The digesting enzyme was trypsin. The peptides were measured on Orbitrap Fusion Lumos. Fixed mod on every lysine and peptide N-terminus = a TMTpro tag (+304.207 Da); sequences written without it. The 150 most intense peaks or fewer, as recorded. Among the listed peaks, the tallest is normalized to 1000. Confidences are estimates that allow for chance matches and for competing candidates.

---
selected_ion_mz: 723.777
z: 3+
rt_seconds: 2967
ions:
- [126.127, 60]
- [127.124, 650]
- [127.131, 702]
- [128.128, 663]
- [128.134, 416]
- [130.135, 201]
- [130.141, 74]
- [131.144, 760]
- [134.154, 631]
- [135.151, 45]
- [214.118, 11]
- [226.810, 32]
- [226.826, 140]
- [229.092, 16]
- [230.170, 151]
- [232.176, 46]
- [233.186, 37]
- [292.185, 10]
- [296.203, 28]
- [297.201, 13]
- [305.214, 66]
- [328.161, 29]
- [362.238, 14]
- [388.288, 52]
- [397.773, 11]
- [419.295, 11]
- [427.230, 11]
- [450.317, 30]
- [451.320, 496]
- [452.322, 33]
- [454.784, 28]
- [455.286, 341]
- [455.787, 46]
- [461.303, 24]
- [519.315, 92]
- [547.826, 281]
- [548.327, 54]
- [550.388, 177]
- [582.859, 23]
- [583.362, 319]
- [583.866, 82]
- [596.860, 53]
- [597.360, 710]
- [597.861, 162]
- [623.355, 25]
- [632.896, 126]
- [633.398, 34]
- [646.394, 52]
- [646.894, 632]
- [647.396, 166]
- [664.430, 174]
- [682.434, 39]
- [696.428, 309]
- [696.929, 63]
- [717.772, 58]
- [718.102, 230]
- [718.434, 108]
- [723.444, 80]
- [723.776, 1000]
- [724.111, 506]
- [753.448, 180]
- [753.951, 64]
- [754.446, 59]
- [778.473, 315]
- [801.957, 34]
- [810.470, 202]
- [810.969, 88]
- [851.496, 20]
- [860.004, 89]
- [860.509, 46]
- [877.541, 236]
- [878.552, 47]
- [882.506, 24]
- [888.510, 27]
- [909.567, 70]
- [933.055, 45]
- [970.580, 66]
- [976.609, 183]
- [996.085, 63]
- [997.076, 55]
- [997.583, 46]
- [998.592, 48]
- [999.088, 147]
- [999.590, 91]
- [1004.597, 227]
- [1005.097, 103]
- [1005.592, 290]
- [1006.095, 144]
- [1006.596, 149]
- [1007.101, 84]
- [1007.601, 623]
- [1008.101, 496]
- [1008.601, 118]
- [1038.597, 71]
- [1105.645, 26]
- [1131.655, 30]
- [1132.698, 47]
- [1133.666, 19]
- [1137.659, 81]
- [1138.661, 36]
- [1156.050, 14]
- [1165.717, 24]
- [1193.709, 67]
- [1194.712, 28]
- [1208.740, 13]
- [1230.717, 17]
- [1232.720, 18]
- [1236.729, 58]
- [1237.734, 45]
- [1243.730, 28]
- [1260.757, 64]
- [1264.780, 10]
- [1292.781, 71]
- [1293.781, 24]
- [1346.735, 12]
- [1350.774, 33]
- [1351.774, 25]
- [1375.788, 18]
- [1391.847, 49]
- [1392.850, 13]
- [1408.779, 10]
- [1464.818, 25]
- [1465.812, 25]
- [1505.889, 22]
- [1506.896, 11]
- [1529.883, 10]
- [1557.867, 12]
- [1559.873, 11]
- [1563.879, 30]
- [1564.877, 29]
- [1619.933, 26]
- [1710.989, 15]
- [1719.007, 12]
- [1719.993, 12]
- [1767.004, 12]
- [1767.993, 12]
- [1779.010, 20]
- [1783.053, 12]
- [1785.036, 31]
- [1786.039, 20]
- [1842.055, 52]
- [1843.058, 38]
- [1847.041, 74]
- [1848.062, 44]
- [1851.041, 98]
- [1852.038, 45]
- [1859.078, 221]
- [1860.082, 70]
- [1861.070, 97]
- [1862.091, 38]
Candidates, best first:
1. GKDQGVVVNNVK	near certain
Mods: only the fixed ones
Chemical formula: C77[13C]21H168N20[15N]6O27
Theoretical neutral mass: 2168.3099 Da
Measured neutral mass: 2168.309 Da
Residues the ladder does not order: none
Annotated peaks: y1 +K (451.32), y2 +V (550.39), y3 +N (664.43), y4 +N (778.47), y5 +V (877.54), y6 +V (976.61), y8 +GV (1132.70), y9 +Q (1260.76), y10 +D (1375.79), b1 +G (362.24), b2(2+) +K (397.77), b3 +D (909.57), b3(2+) (455.29), b4(2+) +Q (519.32), b5(2+) +G (547.83), b6 +V (1193.71), b6(2+) (597.36), b7 +V (1292.78), b7(2+) (646.89), b8 +V (1391.85), b8(2+) (696.43), b9 +N (1505.89), b9(2+) (753.45), b10 +N (1619.93), b10(2+) (810.47), b11 +V (1719.01), b11(2+) (860.00), y9-NH3 (1243.73), b10-NH3(2+) (801.96), b11-NH3(2+) (851.50), a6 (1165.72), a7 (1264.78), p-H2O(3+) (717.77), p-NH3(3+) (718.10), p(3+) (723.78), int(VN) (214.12), int(NN) (229.09), int(VNN) (328.16), int(VVNN) (427.23), whole tag (305.21), tag reporter (126.13), tag reporter (127.12), tag reporter (127.13), tag reporter (128.13), tag reporter (128.13), tag reporter (130.14), tag reporter (130.14), tag reporter (131.14), tag reporter (134.15), tag reporter (135.15), y1 M+1 (452.32), b3(2+) M+1 (455.79), b5(2+) M+1 (548.33), b6(2+) M+1 (597.86), b7(2+) M+1 (647.40), b8(2+) M+1 (696.93), p-NH3(3+) M+1 (718.43), p(3+) M+1 (724.11), b9(2+) M+1 (753.95), b9(2+) M+2 (754.45), b10(2+) M+1 (810.97), b11(2+) M+1 (860.51), y5 M+1 (878.55), b6 M+1 (1194.71), b7 M+1 (1293.78), b8 M+1 (1392.85), b9 M+1 (1506.90)